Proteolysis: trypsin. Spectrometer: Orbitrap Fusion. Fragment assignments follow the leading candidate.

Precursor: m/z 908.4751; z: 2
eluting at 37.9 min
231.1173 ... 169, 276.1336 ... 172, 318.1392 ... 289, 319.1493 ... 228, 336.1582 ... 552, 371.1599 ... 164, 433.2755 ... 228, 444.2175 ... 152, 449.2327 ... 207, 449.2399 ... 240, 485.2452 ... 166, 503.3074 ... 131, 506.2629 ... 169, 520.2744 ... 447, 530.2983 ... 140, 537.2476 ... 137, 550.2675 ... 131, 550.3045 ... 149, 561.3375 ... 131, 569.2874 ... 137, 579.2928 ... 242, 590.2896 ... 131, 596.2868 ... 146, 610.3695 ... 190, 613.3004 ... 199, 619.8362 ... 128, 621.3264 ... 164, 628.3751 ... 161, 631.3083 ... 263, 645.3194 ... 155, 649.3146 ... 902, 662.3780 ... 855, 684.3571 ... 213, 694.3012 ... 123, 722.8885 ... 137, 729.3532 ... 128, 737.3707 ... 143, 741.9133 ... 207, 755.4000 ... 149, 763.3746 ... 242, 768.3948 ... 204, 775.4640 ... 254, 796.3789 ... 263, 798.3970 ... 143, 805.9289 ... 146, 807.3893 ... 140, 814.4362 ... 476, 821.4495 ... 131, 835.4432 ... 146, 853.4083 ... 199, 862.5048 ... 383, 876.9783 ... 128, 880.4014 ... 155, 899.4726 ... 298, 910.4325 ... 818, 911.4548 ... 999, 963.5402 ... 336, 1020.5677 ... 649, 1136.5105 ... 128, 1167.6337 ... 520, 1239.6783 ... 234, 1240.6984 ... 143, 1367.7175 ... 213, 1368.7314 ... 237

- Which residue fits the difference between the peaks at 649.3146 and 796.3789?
  Taking the difference yields 147.0643, in agreement with phenylalanine (F), residue mass 147.0684.

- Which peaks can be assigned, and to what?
  649.31 is b6 | 662.38 is y6 | 1020.57 is y10 | 336.16 is b3 | 1167.63 is y11 | 814.44 is y15++ | 862.50 is y8 | 963.54 is y9 | 899.47 is p-H2O++ | 318.14 is b3-H2O | 631.31 is b6-H2O | 796.38 is b7 | 775.46 is y7 | 449.24 is b4 | 1368.73 is y13 iso1 | 433.28 is y4 | 684.36 is y13++ | 1367.72 is y13 | 768.39 is a7 | 853.41 is b8 | 276.13 is AFG internal | 621.33 is a6 | 805.93 is y15-NH3++ | 561.34 is y5 | 619.84 is y12++

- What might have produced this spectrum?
  STFIEAFGTSLTQTGKK
How sure: 99%

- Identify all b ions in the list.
  b3, b4, b6, b7 and b8.

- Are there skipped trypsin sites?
  Count: 1. Location: after K16.

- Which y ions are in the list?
  y4, y5, y6, y7, y8, y9, y10, y11, y12, y13 and y15.

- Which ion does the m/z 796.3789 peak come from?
  Ion b7 is the peak at m/z 796.3789: the first 7 residues (STFIEAF), charge 1+.